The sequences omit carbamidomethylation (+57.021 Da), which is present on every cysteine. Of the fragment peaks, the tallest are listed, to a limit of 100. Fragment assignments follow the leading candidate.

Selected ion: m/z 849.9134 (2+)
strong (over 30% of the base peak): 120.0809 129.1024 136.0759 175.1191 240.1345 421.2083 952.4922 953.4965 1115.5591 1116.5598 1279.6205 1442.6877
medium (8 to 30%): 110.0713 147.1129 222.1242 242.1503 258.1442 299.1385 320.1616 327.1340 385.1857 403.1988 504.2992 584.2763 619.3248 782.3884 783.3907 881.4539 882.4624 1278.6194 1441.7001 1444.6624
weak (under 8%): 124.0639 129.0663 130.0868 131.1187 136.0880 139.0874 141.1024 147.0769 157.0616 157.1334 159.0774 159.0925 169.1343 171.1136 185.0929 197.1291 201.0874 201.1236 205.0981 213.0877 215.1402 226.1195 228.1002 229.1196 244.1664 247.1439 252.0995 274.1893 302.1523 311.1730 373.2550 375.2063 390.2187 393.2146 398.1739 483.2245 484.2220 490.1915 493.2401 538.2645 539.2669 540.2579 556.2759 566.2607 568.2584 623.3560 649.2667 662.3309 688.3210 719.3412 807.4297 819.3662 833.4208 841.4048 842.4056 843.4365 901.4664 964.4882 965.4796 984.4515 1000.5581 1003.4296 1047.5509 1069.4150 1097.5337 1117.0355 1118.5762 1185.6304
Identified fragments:
y1 +R	175.1191
y2 +V	274.1893
y3 +V	373.2550
y4 +M	504.2992
y5 +D	619.3248
y6 +Y	782.3884
y7 +V	881.4539
y8 +A	952.4922
y9 +Y	1115.5591
y10 +Y	1278.6194
y11 +Y	1441.7001
b2 +EK	258.1442
b3 +Y	421.2083
b4 +Y	584.2763
y9-H2O	1097.5337
b2-H2O	240.1345
b3-H2O	403.1988
b4-H2O	566.2607
a3	393.2146
a4	556.2759
prec-NH3++	841.4048
internal YYA	398.1739
Y immonium	136.0759
Sequences that fit:
#1 EKYYYAVYDMVVR (99%)
PTMs: none | Elemental formula: C80H115N17O22S | Matched intensity: 36% | Bond coverage: 11 of 12 | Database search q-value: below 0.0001 | Measured neutral mass: 1697.812 Da

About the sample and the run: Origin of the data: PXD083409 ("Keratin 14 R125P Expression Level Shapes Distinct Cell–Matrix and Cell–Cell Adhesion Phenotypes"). The material is from Homo sapiens. Experimental condition: material: integrin adhesion complexes from keratinocytes; time: 72 h culture; extract: DTBP-crosslinked integrin adhesion complex isolation, in-gel trypsin digestion. For digestion, trypsin was used. MS/MS acquired on Q Exactive HF.